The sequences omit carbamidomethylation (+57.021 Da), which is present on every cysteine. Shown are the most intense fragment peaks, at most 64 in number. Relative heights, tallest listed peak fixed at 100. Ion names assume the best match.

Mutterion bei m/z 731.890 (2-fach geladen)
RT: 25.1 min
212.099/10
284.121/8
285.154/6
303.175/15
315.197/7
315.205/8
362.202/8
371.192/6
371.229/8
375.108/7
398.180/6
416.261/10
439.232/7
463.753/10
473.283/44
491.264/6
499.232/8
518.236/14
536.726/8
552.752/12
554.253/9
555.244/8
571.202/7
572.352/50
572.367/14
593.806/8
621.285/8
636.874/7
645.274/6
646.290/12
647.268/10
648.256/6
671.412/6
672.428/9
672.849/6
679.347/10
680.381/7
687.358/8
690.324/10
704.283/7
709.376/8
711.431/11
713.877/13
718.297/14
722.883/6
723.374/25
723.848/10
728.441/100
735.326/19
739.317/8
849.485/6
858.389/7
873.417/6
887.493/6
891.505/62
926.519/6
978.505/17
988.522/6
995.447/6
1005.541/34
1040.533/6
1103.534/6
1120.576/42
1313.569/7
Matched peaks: 212.10 [b3-H2O], 303.18 [y2], 416.26 [y3], 473.28 [y4], 554.25 [b6-H2O], 555.24 [b6-NH3], 572.35 [y5], 671.41 [y6], 687.36 [y13-H2O++], 718.30 [b7-NH3], 722.88 [parent-H2O++], 723.37 [parent-NH3++], 728.44 [y7], 735.33 [b7], 873.42 [b9-H2O], 891.51 [y8], 988.52 [y9-NH3], 1005.54 [y9], 1103.53 [y10-NH3], 1120.58 [y10]
Best match: ATGLDNYGVVGLQR
Conf.: 99%
Formula: C63H103N19O21 | Matched intensity: 57% | Cleavages seen: 9 of 13 | Observed mass: 1461.765 Da

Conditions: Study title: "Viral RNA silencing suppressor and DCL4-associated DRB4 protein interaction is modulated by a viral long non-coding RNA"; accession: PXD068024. Organism of origin: Nicotiana benthamiana. Recorded for this sample: material: leaf; treatment: TurboID-EYFP-p14 (bait); extract: streptavidin enrichment of biotinylated proteins; dose: 200 µM biotin; time: 40 h post-infiltration plus 6 h biotin; method: timsTOF Pro 2, DDA. Digestion was done with trypsin.